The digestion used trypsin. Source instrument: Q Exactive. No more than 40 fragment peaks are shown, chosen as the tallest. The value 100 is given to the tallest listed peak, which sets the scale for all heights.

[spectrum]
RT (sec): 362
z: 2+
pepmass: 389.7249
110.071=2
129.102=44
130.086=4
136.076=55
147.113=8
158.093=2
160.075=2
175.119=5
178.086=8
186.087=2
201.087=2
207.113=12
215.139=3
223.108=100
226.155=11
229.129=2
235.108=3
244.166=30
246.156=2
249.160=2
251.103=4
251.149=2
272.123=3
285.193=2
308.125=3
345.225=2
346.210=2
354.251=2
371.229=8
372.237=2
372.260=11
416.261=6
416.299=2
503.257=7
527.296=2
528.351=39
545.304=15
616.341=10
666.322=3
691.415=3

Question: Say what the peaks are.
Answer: 147.113 y1 +K; 244.166 y2 +P; 372.260 y3 +K; 528.351 y5 +GV; 691.415 y6 +Y; 346.210 y6++; 251.103 b2 +SY; 308.125 b3 +G; 129.102 y1-H2O; 130.086 y1-NH3; 226.155 y2-H2O; 354.251 y3-H2O; 223.108 a2; 285.193 int. GVK; 136.076 imm Y

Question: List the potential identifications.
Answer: SYGVKPK
Match confidence: 99%